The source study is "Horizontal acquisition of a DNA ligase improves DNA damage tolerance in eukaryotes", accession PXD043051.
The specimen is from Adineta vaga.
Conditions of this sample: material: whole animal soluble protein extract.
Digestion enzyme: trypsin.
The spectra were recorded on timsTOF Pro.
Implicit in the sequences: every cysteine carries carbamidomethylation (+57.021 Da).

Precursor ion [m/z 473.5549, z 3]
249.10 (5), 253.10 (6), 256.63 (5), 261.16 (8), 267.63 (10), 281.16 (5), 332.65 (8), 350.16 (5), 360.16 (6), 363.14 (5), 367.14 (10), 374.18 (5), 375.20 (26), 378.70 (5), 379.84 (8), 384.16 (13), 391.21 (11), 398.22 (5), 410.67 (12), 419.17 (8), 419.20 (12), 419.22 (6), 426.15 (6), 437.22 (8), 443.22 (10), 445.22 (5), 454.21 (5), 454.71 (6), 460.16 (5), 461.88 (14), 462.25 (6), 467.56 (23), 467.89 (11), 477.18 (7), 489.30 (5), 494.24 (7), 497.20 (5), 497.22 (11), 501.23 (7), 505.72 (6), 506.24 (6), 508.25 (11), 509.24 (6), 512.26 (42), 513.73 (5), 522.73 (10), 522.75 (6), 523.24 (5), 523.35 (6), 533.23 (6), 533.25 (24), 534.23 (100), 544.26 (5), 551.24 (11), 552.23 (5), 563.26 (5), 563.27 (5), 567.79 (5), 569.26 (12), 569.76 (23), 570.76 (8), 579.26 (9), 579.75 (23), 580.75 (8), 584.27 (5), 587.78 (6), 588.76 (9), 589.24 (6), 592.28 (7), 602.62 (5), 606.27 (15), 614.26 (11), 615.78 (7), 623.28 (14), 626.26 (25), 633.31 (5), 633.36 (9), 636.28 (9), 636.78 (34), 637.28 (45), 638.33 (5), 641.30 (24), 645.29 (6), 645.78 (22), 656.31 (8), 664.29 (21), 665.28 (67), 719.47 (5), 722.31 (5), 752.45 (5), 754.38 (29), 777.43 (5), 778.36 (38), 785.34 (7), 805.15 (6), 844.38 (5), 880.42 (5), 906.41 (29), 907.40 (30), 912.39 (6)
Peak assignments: 261.16 [y2 +NK], 375.20 [y4 +GG], 512.26 [y5 +H], 256.63 [y5++], 641.30 [y6 +E], 754.38 [y7 +L], 443.22 [y8++ +M], 569.26 [y10++ +HD], 379.84 [y10+++], 419.20 [b4], 534.23 [b5 +D], 665.28 [b6 +M], 778.36 [b7 +L], 907.40 [b8 +E], 454.21 [b8++], 522.73 [b9++ +H], 551.24 [b10++ +G], 579.75 [b11++ +G], 636.78 [b12++ +N], 623.28 [y6-H2O], 645.29 [y12-H2O++], 513.73 [b9-H2O++], 570.76 [b11-H2O++], 391.21 [a4], 506.24 [a5], 637.28 [a6], 467.56 [prec-H2O+++], 467.89 [prec-NH3+++], 360.16 [DML internal], 374.18 [MLE internal], 497.22 [IHDM internal], 454.71 [b8++ isotope]
Assignment: (pyro)-QGIHDMLEHGGNK, 0.99
PTMs: cyclisation to pyroglutamate on the N-terminus | Chemical formula: C59H91N19O20S | Share of listed intensity explained: 54% | Neutral mass: 1417.643 Da | Residues whose order the peaks leave open: Q1-I3
Likely co-fragmented peptide: FHLEEEGSVKDK (3+, m/z 473.24): 398.22 [b3], 489.30 [y4], 633.36 [y6], 656.31 [b5]